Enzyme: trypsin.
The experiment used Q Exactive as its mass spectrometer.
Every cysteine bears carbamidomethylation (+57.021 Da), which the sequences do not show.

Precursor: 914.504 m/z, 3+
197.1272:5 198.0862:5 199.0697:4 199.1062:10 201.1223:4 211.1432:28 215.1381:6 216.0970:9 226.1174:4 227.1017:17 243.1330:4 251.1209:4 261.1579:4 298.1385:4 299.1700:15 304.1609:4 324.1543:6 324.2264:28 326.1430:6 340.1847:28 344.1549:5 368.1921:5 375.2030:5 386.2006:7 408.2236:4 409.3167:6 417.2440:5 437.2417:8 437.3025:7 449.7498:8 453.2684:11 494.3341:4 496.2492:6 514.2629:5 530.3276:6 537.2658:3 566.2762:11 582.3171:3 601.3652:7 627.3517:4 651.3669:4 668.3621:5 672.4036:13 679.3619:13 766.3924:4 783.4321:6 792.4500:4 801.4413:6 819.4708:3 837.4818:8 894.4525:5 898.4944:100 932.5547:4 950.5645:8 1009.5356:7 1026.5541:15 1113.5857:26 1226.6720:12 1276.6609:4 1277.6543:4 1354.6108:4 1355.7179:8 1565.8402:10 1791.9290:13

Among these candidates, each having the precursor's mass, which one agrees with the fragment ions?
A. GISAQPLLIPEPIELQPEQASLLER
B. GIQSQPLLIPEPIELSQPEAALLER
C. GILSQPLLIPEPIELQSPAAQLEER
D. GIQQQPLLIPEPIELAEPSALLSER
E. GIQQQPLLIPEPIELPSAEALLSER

B (GIQSQPLLIPEPIELSQPEAALLER). b and y ions matched: 3 for A, 20 for B, 1 for C, 2 for D and 2 for E.

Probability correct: 99%
Ion assignments: 304.1609 y2+ | 417.2440 y3+ | 530.3276 y4+ | 601.3652 y5+ | 672.4036 y6+ | 801.4413 y7+ | 898.4944 y8+ | 449.7498 y8++ | 1026.5541 y9+ | 1113.5857 y10+ | 1226.6720 y11+ | 1355.7179 y12+ | 1565.8402 y14+ | 783.4321 y14++ | 1791.9290 y16+ | 299.1700 b3+ | 386.2006 b4+ | 514.2629 b5+ | 837.4818 b8+ | 950.5645 b9+ | 1009.5356 y9-NH3+ | 368.1921 b4-H2O+ | 496.2492 b5-H2O+ | 819.4708 b8-H2O+ | 932.5547 b9-H2O+ | 198.0862 int. QS-H2O | 199.1062 int. PE-CO | 201.1223 int. LS | 211.1432 int. PL | 215.1381 int. IE-CO | 216.0970 int. QS | 226.1174 int. QP | 227.1017 int. PE | 243.1330 int. IE | 298.1385 int. PEA | 324.1543 int. PEP | 324.2264 int. PLL | 326.1430 int. QSQ-H2O | 340.1847 int. IPE | 344.1549 int. QSQ | 453.2684 int. LIPE | 566.2762 int. PEPIE | 668.3621 int. PIELSQ | 679.3619 int. PEPIEL